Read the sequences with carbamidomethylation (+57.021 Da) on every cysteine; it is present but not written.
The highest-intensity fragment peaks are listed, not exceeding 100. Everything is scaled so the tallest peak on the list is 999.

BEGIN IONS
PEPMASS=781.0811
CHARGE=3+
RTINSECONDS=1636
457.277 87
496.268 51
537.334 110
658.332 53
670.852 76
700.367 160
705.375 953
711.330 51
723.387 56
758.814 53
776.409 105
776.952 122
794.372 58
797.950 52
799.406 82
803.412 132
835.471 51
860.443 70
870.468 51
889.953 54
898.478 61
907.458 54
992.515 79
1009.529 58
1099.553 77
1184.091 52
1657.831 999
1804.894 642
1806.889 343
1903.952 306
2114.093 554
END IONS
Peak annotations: y10+ (1099.55), y16+ (1657.83), y17+ (1804.89), y18+ (1903.95), y20+ (2114.09), y20+++ (705.38), b6+ (537.33)
Assignment: GGIPLVFPVFGSAPGFPNHGFAR
Match probability: 0.25
Not ruled out: PSTAQIAVSSRAMGPDATLVRGR (0.10)
More than one peptide fits the precursor and some of the fragments.

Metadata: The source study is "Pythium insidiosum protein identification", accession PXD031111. The sample analysed here came from Pythium sp. PV So7. Cell-free culture filtrate from Sabouraud dextrose broth cultures (7 days), concentrated, separated by SDS-PAGE, gel lanes cut and in-gel trypsin digested; nano-LC C18 (45 min gradient), micrOTOF-Q II data-dependent MS/MS; Mascot search against the Pi-S genome. The sample: strain: Pi-S; material: cell-free culture filtrate; medium: Sabouraud dextrose broth; time: 7 days; treatment: 25 °C (ambient temperature). Peptides were generated by digestion with trypsin. MS instrument: Bruker Daltonics micrOTOF series.